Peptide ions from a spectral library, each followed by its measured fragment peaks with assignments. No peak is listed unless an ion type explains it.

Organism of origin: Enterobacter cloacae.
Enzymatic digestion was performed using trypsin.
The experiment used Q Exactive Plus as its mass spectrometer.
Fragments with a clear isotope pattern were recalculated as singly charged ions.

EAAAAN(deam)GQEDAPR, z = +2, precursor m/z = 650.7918
102.056	4	a1
115.087	11	int(AA-CO)
143.082	18	int(AA)
159.078	1	int(AN(deam)-CO)
169.097	3	int(AP)
173.056	1	int(N(deam)G)
173.093	18	a2
175.119	5	y1
183.077	10	b2-H2O
186.089	1	int(GQ)
187.072	1	int(AN(deam))
201.087	32	b2
214.119	9	int(AAA)
254.114	31	b3-H2O
255.145	4	y2-NH3
258.109	5	int(QE)
272.125	35	b3
272.171	21	y2
315.167	4	a4
325.151	33	b4-H2O
329.146	4	int(AAAN(deam))
343.162	14	b4
343.209	34	y3
386.205	2	a5
396.189	6	b5-H2O
414.200	2	b5
458.237	15	y4
479.715	2	y9++
511.215	2	b6-H2O
587.279	22	y5
715.339	10	y6
755.334	2	y7-NH3
772.359	82	y7
869.379	4	y8-H2O
870.365	4	y8-NH3
887.387	100	y8
940.413	8	y9-H2O
958.423	92	y9
1029.461	48	y10
1100.500	24	y11
Estimated probability: 0.99